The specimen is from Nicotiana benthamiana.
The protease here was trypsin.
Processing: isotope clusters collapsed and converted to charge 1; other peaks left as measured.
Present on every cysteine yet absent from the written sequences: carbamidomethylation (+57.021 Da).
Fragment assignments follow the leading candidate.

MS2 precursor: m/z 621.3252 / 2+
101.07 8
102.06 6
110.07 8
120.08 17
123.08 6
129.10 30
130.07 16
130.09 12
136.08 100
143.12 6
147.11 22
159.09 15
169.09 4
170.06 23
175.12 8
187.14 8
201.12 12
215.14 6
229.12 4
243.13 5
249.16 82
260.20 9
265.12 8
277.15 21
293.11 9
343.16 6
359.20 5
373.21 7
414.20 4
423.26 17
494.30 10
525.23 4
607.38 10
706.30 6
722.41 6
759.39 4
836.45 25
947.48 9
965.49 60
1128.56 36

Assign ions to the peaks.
[(147.11, "y1"), (260.20, "y2"), (423.26, "y3"), (494.30, "y4"), (607.38, "y5"), (722.41, "y6"), (836.45, "y7"), (965.49, "y8"), (1128.56, "y9"), (277.15, "b2"), (129.10, "y1-H2O"), (130.09, "y1-NH3"), (947.48, "y8-H2O"), (249.16, "a2"), (201.12, "internal-DL-CO"), (229.12, "internal-DL"), (265.12, "internal-YE-CO"), (293.11, "internal-YE"), (343.16, "internal-NDL"), (414.20, "internal-NDLA"), (102.06, "imm E"), (136.08, "imm Y")]

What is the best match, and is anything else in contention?
IYENDLAYLK
Conf.: very high, 99%
Could also be: none in contention

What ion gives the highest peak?
That peak, m/z 136.08, is imm Y: the immonium ion of tyrosine.

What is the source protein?
Methylenetetrahydrofolate reductase (J7EQ04, Nicotiana sylvestris), residues 172 to 181; it is shared, with other genes numbering 3.